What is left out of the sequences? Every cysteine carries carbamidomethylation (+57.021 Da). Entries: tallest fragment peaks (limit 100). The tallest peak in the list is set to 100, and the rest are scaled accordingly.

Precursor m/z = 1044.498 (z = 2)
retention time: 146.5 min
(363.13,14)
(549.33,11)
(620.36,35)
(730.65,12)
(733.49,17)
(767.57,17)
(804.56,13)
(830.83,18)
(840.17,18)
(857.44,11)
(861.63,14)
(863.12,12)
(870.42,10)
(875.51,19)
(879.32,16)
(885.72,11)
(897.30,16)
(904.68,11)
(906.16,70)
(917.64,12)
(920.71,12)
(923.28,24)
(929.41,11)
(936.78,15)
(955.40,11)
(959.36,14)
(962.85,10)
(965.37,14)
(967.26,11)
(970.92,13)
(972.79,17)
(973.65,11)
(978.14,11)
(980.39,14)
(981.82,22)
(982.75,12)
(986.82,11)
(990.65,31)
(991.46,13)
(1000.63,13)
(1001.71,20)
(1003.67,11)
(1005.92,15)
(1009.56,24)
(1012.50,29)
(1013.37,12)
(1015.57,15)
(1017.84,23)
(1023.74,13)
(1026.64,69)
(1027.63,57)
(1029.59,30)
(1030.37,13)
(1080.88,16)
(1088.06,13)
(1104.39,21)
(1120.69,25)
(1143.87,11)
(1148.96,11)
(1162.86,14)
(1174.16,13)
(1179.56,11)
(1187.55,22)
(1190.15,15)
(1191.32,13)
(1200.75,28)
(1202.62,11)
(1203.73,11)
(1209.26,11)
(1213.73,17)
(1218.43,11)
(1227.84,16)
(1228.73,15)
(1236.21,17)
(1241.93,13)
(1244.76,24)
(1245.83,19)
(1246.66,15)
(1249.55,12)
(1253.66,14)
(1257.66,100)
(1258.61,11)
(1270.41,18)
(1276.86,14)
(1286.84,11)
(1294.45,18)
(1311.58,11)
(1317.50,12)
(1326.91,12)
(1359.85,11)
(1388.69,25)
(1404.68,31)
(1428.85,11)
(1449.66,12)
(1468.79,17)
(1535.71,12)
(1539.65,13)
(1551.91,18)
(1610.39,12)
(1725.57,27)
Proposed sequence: LYEM(+15.99)FMGPLDAAIAWSEK, fair; LYEMFM(+15.99)GPLDAAIAWSEK, speculative
From protein: Leucine--tRNA ligase (leuS, A6QHU1); Location: 602-619; Taxon: Staphylococcus aureus
Peak annotations for the first candidate: {"363.13": "y3", "549.33": "y4", "620.36": "y5", "733.49": "y6", "804.56": "y7", "875.51": "y8", "990.65": "y9", "1200.75": "y11", "1257.66": "y12", "1388.69": "y13", "1535.71": "y14", "906.16": "y16 2+", "1468.79": "b13", "857.44": "y8-H2O", "870.42": "b7-H2O", "991.46": "y9 iso1", "1258.61": "y12 iso1"}

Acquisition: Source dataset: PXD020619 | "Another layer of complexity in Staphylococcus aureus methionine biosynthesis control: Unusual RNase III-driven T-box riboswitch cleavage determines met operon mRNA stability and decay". Origin (species): Staphylococcus aureus subsp. aureus str. Newman. Conditions of this sample: strain: Newman; material: cells; medium: chemically defined medium without methionine; treatment: methionine addition after methionine deprivation; dose: 10 mM methionine; time: 240 min after methionine addition; method: Orbitrap Elite, label-free. Enzyme: trypsin. Precursors were fragmented using CID. Low-resolution MS/MS; allow 0.5 m/z on fragment masses.